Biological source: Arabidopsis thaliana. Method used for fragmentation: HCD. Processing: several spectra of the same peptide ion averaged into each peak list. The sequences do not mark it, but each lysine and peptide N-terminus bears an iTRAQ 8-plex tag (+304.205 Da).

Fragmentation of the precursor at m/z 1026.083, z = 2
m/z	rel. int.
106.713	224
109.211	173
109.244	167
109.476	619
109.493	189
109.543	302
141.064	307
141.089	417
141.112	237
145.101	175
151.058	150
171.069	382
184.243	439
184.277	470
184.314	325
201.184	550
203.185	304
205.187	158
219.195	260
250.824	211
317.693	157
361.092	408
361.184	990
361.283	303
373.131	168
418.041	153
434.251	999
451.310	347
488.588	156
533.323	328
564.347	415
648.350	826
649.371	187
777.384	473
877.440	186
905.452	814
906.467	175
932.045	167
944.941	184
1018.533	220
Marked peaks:
y1 +K 451.310
b1 +E 434.251
b2 +V 533.323
b3 +D 648.350
b4 +E 777.384
b5 +Q 905.452
b6 +I 1018.533
int DEQ 373.131
b5 iso1 906.467
Peptide call: EVDEQILNIQNK
Probability correct: 99%
Modified residues: only the fixed ones
Calculated monoisotopic mass: 2050.1520 Da
Matched intensity: 32%
Bond coverage: 7 of 11
From protein: Tubulin beta-5 chain (TUBB5, P29513)
Position in protein: 326-337
Taxon: Arabidopsis thaliana
Order not fixed by the main ion series: L7-N11